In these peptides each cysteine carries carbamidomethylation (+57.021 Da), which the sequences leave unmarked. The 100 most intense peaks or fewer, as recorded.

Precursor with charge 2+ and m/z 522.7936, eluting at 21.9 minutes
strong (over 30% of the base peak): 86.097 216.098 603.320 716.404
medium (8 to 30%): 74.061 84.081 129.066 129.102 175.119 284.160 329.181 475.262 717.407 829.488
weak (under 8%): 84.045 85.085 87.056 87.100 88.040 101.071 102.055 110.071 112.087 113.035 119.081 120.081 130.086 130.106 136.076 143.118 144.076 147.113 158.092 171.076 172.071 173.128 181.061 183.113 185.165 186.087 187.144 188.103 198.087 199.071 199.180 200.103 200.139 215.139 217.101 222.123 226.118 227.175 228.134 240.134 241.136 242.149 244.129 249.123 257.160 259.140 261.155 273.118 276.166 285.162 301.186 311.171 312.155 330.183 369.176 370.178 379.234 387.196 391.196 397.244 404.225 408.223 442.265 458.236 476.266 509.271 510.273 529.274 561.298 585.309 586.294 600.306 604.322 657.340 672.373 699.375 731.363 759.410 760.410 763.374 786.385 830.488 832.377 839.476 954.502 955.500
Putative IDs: {"TNIIQAQTR": "99%"}
PTMs: none
Chemical formula: C43H77N15O15
Error: +0.3 ppm
Cleavages seen: 7 of 8
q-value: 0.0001
Source protein: Uncharacterized protein YhiI (yhiI, P37626)
Location: 186-194
Protein's organism: Escherichia coli
Precursor neutral mass: 1043.573 Da
Assignments: 74.061: a1, 84.045: Imm-Q-NH3, 86.097: Imm-L/I, 87.056: Imm-N, 87.100: Imm-L/I isotope, 101.071: Imm-Q, 112.087: Imm-R-NH3, 158.092: y1-NH3, 175.119: y1, 188.103: a2, 198.087: b2-H2O, 199.071: b2-NH3, 199.180: int II-CO, 200.103: int QA, 200.139: int NI-CO, 216.098: b2, 217.101: b2 isotope, 227.175: int II, 228.134: int NI, 242.149: int IQ, 259.140: y2-NH3, 276.166: y2, 301.186: a3, 311.171: b3-H2O, 312.155: b3-NH3, 329.181: b3, 330.183: b3 isotope, 387.196: y3-NH3, 404.225: y3, 442.265: b4, 458.236: y4-NH3, 475.262: y4, 476.266: y4 isotope, 585.309: y5-H2O, 586.294: y5-NH3, 603.320: y5, 604.322: y5 isotope, 699.375: y6-NH3, 716.404: y6, 717.407: y6 isotope, 829.488: y7, 830.488: y7 isotope

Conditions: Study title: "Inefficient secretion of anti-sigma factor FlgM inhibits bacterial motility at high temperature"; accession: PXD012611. The sample analysed here came from Escherichia coli. Conditions of this sample: run type: fraction series; material: cells; pool: peptides of all growth temperatures (37°C and 42°C); extract: high pH reversed-phase peptide fraction. The sample was digested using trypsin. Acquisition was done on Q Exactive.